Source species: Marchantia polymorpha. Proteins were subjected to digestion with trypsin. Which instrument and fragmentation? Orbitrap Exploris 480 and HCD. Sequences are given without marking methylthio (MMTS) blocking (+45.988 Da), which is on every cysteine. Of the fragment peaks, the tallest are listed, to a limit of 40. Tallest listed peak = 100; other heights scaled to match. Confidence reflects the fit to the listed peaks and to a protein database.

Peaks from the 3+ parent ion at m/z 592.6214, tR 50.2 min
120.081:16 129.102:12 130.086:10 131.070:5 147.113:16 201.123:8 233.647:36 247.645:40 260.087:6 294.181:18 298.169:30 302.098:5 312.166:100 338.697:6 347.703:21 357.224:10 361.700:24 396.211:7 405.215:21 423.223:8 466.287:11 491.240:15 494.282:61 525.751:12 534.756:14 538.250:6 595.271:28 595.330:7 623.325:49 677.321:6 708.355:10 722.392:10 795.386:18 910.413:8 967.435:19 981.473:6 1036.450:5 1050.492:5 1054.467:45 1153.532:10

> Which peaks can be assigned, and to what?
  147.113 y1
  294.181 y2
  423.223 y3
  538.250 y4
  595.271 y5
  708.355 y6
  795.386 y7
  910.413 y8
  967.435 y9
  1054.467 y10
  1153.532 y11
  357.224 b3
  494.282 b4
  247.645 b4++
  623.325 b5
  312.166 b5++
  722.392 b6
  361.700 b6++
  405.215 b7++
  981.473 b9
  491.240 b9++
  534.756 b10++
  677.321 b13++
  129.102 y1-H2O
  130.086 y1-NH3
  1036.450 y10-H2O
  396.211 b7-H2O++
  1050.492 b10-H2O
  525.751 b10-H2O++
  466.287 a4
  595.330 a5
  201.123 LS internal
  260.087 SGD internal
  302.098 GDE internal
  120.081 imm. F

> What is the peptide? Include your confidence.
1. RLSHEVSGDSLGDEFK: 99%